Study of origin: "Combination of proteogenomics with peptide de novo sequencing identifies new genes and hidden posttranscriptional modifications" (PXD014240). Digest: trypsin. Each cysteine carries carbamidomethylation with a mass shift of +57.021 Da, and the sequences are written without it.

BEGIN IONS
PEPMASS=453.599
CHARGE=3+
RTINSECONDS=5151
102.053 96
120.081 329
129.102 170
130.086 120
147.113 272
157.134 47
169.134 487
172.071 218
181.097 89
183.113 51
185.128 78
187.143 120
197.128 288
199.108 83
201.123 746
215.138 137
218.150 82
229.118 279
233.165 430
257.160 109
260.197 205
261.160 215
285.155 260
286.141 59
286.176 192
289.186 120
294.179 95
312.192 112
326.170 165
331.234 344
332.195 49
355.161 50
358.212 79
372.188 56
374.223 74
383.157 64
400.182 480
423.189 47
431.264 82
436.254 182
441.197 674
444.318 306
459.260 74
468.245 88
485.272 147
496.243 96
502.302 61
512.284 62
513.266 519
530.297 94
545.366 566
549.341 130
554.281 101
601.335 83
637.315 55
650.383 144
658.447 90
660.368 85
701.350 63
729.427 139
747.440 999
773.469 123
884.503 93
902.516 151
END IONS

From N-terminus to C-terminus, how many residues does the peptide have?
The peptide is 12 residues long.

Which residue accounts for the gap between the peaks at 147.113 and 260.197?
The two peaks differ by 113.084; this matches leucine or isoleucine (L/I), residue mass 113.084.

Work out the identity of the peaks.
[(147.11, "y1 +K"), (260.20, "y2 +L"), (331.23, "y3 +A"), (444.32, "y4 +L"), (545.37, "y5 +T"), (658.45, "y6 +L"), (773.47, "y7 +D"), (902.52, "y8 +E"), (261.16, "b2 +IF"), (358.21, "b3 +P"), (701.35, "b6 +VED"), (129.10, "y1-H2O"), (130.09, "y1-NH3"), (884.50, "y8-H2O"), (233.17, "a2"), (286.18, "internal TLA"), (326.17, "internal PVE"), (441.20, "internal PVED"), (554.28, "internal PVEDL"), (120.08, "imm(F)")]

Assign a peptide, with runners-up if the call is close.
IFPVEDLTLALK 90%
Likely also present: DIGNIVPTLFAAK, charge 3, m/z 453.59; its peaks: y2 218.15, b2 229.12, b3 286.14, y3 289.19, b4 400.18, y4 436.25, b5 513.27, y5 549.34, y6 650.38, y7 747.44